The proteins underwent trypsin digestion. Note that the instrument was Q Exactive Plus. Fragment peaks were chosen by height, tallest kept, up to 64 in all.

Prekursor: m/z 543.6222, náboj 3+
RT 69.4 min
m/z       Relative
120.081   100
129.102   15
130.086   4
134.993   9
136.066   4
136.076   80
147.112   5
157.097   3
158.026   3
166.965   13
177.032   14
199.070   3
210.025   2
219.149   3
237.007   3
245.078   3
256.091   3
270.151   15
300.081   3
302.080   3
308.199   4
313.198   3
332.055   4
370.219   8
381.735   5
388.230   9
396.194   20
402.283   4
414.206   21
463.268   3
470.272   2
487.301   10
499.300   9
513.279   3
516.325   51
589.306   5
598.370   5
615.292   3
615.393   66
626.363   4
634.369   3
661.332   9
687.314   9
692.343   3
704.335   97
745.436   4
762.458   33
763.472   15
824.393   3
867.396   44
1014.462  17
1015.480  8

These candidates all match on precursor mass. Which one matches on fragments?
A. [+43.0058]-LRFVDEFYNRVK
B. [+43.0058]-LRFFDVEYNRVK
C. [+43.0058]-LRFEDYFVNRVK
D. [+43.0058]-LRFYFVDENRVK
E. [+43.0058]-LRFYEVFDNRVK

Select C ([+43.0058]-LRFEDYFVNRVK).

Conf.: fairly confident
Fragment annotation: 120.081 imm(F), 129.102 a1+, 130.086 y1-NH3+, 136.076 imm(Y), 147.112 y1+, 157.097 b1+, 245.078 int(ED), 308.199 y5++, 313.198 b2+, 370.219 int(VNR), 381.735 y6++, 402.283 y3+, 463.268 y7++, 499.300 y4-NH3+, 516.325 y4+, 589.306 b4+, 598.370 y5-NH3+, 615.393 y5+, 687.314 b5-NH3+, 692.343 b10++, 704.335 b5+, 745.436 y6-NH3+, 762.458 y6+, 867.396 b6+, 1014.462 b7+